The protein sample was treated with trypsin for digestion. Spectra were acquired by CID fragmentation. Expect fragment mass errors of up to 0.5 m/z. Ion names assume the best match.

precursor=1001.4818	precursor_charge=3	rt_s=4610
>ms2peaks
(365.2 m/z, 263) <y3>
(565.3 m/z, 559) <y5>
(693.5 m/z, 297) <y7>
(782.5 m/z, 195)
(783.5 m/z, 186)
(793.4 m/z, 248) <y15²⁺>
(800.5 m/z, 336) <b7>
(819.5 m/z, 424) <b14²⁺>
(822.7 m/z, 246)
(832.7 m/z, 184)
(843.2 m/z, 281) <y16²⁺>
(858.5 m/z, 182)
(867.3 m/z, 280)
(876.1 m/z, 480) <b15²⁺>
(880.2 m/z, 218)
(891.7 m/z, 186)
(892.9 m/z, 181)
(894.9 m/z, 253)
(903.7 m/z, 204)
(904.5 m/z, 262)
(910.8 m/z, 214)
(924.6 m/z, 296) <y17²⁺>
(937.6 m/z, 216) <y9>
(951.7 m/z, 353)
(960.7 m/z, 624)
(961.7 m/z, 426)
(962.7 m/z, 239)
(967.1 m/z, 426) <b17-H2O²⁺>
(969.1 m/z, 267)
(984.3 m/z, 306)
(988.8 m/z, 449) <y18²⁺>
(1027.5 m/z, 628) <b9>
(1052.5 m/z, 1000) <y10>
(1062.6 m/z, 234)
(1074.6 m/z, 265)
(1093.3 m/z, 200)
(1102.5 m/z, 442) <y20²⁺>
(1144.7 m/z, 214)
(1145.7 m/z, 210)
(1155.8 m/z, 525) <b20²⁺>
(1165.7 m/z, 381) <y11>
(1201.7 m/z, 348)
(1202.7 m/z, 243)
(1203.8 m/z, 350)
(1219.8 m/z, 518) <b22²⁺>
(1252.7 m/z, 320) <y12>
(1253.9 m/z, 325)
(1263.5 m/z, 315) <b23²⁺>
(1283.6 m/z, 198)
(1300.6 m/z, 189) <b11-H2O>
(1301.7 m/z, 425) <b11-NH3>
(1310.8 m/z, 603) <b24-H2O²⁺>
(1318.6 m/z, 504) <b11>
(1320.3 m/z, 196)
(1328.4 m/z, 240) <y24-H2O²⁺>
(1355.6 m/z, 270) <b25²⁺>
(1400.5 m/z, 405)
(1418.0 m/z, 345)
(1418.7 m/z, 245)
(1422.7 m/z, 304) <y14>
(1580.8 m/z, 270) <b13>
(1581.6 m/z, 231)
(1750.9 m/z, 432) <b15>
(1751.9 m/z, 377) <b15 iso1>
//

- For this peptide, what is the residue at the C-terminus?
  Lysine (K)

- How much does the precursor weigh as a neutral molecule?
  It is 3001.424 Da, since (m/z − 1.00728) × 3 gives that value.

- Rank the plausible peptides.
  1. SLEQNDINIQYVYGLSLDDEGASIAM(+15.99)K (prob. 99%)

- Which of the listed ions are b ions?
  b7, b9, b11, b13, b14, b15, b20, b22, b23 and b25.

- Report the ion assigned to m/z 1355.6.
  m/z 1355.6, ion b25²⁺, the first 25 residues (SLEQNDINIQYVYGLSLDDEGASIA), charge 2+.

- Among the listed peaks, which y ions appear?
  y3, y5, y7, y9, y10, y11, y12, y14, y15, y16, y17, y18 and y20.